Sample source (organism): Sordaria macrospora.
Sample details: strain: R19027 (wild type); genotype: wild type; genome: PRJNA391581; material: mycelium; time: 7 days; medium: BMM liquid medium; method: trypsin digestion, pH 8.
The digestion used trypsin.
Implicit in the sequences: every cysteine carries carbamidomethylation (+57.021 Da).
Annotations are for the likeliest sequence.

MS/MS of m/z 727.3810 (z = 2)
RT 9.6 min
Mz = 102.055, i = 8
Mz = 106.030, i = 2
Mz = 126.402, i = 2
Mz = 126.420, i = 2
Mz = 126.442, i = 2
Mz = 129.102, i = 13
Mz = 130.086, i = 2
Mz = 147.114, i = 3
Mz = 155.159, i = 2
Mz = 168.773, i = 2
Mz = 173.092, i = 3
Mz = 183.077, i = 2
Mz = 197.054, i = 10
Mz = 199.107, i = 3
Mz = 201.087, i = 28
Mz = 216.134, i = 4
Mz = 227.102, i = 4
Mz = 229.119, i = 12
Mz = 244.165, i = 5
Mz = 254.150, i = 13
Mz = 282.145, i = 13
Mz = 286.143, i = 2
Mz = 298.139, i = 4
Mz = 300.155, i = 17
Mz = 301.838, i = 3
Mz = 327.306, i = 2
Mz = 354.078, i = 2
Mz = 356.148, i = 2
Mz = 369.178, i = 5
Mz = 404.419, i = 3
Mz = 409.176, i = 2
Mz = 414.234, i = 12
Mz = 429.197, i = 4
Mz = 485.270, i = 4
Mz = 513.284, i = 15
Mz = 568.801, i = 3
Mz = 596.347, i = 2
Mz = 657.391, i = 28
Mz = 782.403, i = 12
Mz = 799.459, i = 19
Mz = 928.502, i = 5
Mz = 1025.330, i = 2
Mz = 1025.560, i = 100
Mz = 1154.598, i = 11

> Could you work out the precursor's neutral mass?
(m/z − 1.00728) × 2 = 1452.747 Da.

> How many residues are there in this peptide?
Length: 14 residues.

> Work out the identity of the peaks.
ion	m/z
y(1) +K	147.114
y(2) +P	244.165
y(6)	657.391
y(8) +AA	799.459
y(9) +E	928.502
y(10) +P	1025.560
y(10)^2	513.284
y(11) +E	1154.598
b(2) +EA	201.087
b(3) +V	300.155
b(4) +E	429.197
y(1)-18	129.102
y(1)-17	130.086
y(11)-18^2	568.801
b(2)-18	183.077
b(3)-18	282.145
a(1)	102.055
a(2)	173.092
internal PT	199.107
internal SK	216.134
internal EP	227.102
internal VE	229.119
internal PEA	298.139
internal PEAA	369.178
internal PTSK	414.234

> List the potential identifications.
EAVEPEAAPTSKPK
Confidence: 99%

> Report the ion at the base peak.
The peak at m/z 1025.560 is y(10): the last 10 residues (PEAAPTSKPK), charge 1+.

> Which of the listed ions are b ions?
b2, b3 and b4.

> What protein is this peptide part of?
Involucrin repeat protein (SMACR_04816, A0A8S8ZXQ8), residues 4609 to 4622.

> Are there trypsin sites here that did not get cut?
None.